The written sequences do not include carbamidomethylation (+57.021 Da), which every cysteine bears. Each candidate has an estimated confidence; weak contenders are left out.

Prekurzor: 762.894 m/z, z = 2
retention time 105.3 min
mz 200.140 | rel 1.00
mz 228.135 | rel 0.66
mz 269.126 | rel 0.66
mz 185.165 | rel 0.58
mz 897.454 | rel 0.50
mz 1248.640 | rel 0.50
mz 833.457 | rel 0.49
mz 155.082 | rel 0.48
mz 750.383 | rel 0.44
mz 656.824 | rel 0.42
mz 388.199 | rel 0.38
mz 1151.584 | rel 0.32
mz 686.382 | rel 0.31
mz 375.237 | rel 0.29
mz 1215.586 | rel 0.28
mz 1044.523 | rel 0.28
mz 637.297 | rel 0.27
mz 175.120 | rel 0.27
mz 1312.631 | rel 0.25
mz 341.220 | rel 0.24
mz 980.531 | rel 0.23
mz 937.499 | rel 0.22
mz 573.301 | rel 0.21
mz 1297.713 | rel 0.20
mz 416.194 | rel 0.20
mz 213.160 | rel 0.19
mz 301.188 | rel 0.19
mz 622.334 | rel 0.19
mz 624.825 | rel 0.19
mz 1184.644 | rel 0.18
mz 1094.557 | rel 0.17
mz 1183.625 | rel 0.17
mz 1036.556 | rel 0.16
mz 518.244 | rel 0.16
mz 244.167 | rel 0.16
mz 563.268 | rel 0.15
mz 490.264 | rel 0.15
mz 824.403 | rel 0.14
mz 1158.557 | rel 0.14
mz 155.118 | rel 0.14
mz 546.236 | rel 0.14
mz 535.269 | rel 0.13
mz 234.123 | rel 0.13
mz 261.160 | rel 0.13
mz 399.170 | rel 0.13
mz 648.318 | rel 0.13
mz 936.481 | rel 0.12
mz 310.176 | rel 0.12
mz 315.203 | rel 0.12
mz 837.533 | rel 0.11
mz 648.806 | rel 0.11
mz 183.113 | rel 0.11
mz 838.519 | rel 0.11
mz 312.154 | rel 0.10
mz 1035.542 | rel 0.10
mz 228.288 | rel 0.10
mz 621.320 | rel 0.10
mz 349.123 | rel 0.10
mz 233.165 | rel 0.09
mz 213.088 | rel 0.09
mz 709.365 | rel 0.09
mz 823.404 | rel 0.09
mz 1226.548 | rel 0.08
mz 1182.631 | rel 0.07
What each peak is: 175.120 -> y1; 185.165 -> a2; 213.160 -> b2; 269.126 -> int PGN; 375.237 -> y3; 416.194 -> int PGNF; 490.264 -> y4; 573.301 -> y5-CH4SO; 624.825 -> y11-CH4SO 2+; 637.297 -> y5; 648.318 -> y11-NH3 2+; 656.824 -> y11 2+; 686.382 -> y6-CH4SO; 750.383 -> y6; 833.457 -> y7-CH4SO; 897.454 -> y7; 1035.542 -> b9; 1044.523 -> y8; 1151.584 -> y10-CH4SO; 1158.557 -> y9; 1215.586 -> y10; 1248.640 -> y11-CH4SO; 1312.631 -> y11
Best candidate: VLPGNFFIM(ox)DSLR, 90%
Molecular formula: C70H109N17O19S
Cleavages seen: 10 of 12
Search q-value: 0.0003
Neutral mass: 1523.773 Da

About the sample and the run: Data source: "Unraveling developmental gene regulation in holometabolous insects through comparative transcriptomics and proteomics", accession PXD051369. Sample origin: Bombyx mori. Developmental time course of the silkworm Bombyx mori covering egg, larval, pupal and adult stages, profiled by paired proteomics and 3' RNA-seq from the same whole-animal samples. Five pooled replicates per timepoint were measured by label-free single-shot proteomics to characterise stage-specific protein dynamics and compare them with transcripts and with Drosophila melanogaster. Sample details: material: whole animal; time: pupa, day 3 post-pupation; stage: pupa. The proteins had been digested by trypsin. Fragmentation by HCD; spectra measured on Orbitrap Exploris 480.